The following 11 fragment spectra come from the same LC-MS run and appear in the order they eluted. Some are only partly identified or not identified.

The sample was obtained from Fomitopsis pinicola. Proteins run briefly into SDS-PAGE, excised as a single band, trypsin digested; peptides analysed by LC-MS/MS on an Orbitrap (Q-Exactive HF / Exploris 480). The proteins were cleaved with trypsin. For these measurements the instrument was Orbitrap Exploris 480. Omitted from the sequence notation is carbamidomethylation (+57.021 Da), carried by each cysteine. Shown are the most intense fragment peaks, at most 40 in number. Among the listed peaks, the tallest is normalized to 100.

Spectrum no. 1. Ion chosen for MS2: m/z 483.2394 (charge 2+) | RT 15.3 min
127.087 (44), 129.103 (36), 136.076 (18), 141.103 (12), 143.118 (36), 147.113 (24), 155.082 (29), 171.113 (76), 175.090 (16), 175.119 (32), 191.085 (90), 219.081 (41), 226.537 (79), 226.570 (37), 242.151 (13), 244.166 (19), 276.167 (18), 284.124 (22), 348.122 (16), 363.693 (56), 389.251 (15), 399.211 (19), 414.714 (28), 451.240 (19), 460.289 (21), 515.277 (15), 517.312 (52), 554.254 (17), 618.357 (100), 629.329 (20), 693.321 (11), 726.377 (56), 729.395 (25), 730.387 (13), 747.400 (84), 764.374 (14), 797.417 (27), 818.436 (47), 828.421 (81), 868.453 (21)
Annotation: 175.119 [y_1 +R]; 276.167 [y_2 +T]; 389.251 [y_3 +L]; 460.289 [y_4 +A]; 517.312 [y_5 +G]; 618.357 [y_6 +T]; 747.400 [y_7 +E]; 818.436 [y_8 +A]; 219.081 [b_2 +M[Oxidation]A]; 348.122 [b_3 +E]; 729.395 [y_7-H2O]; 155.082 [b_2-CH4SO]; 284.124 [b_3-CH4SO]; 191.085 [a_2]; 451.240 [precursor-CH4SO++]; 242.151 [GAL internal]
Best candidate: M[Oxidation]AETGALTR (confident)

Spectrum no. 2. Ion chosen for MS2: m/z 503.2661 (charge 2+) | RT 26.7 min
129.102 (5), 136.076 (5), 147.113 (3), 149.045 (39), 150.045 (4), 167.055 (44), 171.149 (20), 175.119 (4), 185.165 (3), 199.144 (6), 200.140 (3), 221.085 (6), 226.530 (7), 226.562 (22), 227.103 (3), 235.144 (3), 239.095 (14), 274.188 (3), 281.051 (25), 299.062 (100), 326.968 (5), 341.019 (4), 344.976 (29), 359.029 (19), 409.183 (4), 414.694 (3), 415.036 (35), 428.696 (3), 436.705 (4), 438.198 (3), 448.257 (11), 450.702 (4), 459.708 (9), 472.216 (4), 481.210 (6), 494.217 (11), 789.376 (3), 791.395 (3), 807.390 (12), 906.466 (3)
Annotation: 147.113 [y_1 +K]; 448.257 [y_4 +PGF]; 807.390 [y_7 +EET]; 906.466 [y_8 +V]; 199.144 [b_2 +VV]; 129.102 [y_1-H2O]; 789.376 [y_7-H2O]; 171.149 [a_2]
Best candidate: VVEETPGFK (fairly confident)

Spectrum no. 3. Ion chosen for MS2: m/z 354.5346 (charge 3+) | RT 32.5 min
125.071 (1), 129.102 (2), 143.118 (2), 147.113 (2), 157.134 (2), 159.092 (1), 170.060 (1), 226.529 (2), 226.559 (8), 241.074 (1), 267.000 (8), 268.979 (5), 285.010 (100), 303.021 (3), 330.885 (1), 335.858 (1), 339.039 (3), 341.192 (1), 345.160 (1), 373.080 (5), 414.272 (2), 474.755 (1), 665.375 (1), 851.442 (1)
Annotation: 147.113 [y_1 +K]; 414.272 [y_4 +PGL]; 665.375 [y_6 +NH]; 851.442 [y_7 +W]; 474.755 [y_8++ +P]; 129.102 [y_1-H2O]; 159.092 [immonium W]
Best candidate: LPWNHPGLK (fairly confident)

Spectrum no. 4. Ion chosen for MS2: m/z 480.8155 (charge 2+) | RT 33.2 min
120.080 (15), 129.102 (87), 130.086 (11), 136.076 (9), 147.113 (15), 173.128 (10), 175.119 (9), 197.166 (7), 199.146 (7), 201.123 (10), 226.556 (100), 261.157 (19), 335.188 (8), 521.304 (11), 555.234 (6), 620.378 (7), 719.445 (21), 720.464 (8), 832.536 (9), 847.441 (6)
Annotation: 147.113 [y_1 +K]; 261.157 [y_2 +N]; 521.304 [y_4 +FI]; 620.378 [y_5 +V]; 719.445 [y_6 +V]; 832.536 [y_7 +L]; 129.102 [y_1-H2O]; 130.086 [y_1-NH3]; 120.080 [immonium F]
Best candidate: KLVVFINK (confident)
Source protein: Elongation factor Tu (FOMPIDRAFT_1022100, S8G0Q5)

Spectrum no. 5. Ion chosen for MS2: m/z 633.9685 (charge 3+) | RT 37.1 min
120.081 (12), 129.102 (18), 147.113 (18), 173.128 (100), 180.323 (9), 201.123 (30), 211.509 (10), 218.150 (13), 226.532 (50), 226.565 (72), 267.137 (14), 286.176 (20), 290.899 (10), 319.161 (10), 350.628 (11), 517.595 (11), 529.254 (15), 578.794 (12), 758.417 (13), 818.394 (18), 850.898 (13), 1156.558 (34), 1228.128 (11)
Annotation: 147.113 [y_1 +K]; 218.150 [y_2 +A]; 1156.558 [y_10]; 578.794 [y_10++]; 201.123 [b_2 +SL]; 129.102 [y_1-H2O]; 173.128 [a_2]; 120.081 [immonium F]
Best candidate: SLGGPM[Oxidation]NAPHEEAVEFAK (tentative)

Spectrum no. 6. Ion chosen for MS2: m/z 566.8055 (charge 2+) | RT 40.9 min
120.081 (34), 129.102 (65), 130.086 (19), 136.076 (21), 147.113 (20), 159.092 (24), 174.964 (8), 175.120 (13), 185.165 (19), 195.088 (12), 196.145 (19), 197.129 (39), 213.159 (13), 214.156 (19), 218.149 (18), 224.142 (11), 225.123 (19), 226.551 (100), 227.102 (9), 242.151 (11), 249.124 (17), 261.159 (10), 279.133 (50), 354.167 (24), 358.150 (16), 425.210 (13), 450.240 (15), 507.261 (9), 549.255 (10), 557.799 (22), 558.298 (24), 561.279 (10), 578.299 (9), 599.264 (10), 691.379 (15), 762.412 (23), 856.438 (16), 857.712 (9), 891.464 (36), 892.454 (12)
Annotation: 147.113 [y_1 +K]; 218.149 [y_2 +A]; 450.240 [y_4 +TM]; 578.299 [y_5 +Q]; 691.379 [y_6 +L]; 762.412 [y_7 +A]; 891.464 [y_8 +E]; 242.151 [b_2 +QL]; 129.102 [y_1-H2O]; 130.086 [y_1-NH3]; 224.142 [b_2-H2O]; 225.123 [b_2-NH3]; 354.167 [b_3-NH3]; 214.156 [a_2]; 557.799 [precursor-H2O++]; 558.298 [precursor-NH3++]
Best candidate: QLEALQTMAK (confident)

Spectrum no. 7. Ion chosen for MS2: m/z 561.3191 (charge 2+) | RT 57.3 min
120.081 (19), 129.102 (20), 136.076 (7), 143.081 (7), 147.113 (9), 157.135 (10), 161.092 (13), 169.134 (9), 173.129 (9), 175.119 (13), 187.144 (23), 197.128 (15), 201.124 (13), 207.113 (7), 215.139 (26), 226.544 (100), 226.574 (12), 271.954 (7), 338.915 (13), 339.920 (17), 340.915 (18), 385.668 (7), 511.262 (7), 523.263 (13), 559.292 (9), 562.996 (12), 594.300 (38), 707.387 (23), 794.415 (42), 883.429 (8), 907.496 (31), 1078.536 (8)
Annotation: 175.119 [y_1 +R]; 523.263 [y_4 +AYN]; 594.300 [y_5 +A]; 707.387 [y_6 +I]; 794.415 [y_7 +S]; 907.496 [y_8 +L]; 215.139 [b_2 +LT]; 197.128 [b_2-H2O]; 187.144 [a_2]; 143.081 [AA internal]; 173.129 [LS-CO internal]; 201.124 [LS internal]; 136.076 [immonium Y]
Best candidate: LTLSIAAYNR (confident)
Source protein: Cytochrome P450 (FOMPIDRAFT_1160380, S8EC42)

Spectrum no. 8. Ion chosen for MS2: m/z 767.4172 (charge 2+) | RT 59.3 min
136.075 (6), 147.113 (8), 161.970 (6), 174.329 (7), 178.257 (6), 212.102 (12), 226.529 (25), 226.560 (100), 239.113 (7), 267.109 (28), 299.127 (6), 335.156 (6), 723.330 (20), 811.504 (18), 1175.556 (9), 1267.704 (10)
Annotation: 147.113 [y_1 +K]; 811.504 [y_7]; 1267.704 [y_11]; 267.109 [b_2 +HE]; 723.330 [b_6]; 1175.556 [b_10]; 239.113 [a_2]
Best candidate: HEELDVPNLQVIK (fairly confident)

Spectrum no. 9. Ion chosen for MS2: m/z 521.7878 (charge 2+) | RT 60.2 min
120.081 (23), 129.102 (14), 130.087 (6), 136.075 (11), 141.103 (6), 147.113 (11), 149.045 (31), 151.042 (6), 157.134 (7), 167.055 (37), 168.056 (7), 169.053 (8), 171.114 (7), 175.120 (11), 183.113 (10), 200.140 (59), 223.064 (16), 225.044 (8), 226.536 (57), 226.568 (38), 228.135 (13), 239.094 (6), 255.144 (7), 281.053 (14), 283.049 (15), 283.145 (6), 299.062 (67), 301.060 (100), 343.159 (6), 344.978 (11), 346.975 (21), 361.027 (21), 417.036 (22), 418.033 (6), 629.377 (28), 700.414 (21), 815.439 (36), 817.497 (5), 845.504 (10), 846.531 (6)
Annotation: 175.120 [y_1 +R]; 629.377 [y_5]; 700.414 [y_6 +A]; 815.439 [y_7 +D]; 228.135 [b_2 +NI]; 343.159 [b_3 +D]; 255.144 [y_2-NH3]; 200.140 [a_2]; 120.081 [immonium F]
Best candidate: NIDAPFIPR (confident)

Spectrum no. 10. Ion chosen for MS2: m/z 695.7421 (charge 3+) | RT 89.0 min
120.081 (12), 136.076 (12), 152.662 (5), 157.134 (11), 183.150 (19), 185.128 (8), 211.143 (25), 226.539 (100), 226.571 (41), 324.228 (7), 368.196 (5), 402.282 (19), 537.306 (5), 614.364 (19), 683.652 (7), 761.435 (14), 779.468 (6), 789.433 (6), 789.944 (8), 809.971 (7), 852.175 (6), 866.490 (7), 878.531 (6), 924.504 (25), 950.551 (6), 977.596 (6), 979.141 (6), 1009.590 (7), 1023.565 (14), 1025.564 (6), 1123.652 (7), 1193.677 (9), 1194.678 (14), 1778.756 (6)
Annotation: 402.282 [y_3 +VRK]; 614.364 [y_5 +PD]; 761.435 [y_6 +F]; 924.504 [y_7 +Y]; 1023.565 [y_8 +V]; 1193.677 [y_10 +AV]; 789.433 [y_14++]; 185.128 [b_2 +LA]; 157.134 [a_2]; 324.228 [PLL internal]; 120.081 [immonium F]; 136.076 [immonium Y]
Best candidate: LAPLLPTSVAVVYFPDVRK (fairly confident)
Source protein: D-lactate dehydrogenase (cytochrome) (FOMPIDRAFT_129619, S8FJL4)

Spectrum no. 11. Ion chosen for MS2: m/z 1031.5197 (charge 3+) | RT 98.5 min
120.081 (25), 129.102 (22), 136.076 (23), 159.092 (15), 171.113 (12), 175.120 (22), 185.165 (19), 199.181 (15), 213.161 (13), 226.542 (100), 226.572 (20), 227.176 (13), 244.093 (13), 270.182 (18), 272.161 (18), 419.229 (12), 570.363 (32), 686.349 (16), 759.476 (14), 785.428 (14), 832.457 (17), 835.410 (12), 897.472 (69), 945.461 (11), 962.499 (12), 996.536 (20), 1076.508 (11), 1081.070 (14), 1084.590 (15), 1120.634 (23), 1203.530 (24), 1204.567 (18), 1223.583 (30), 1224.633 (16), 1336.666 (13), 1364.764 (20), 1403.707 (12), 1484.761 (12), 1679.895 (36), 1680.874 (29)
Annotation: 570.363 [y_5]; 897.472 [y_8 +PDD]; 996.536 [y_9 +V]; 171.113 [b_2 +GL]; 270.182 [b_3 +V]; 129.102 [y_1-H2O]; 1336.666 [b_13-H2O]; 244.093 [GDA internal]; 159.092 [immonium W]
Best candidate: GLVLDVEGDAAQWSDQAIDLVPDDPQVVK (tentative)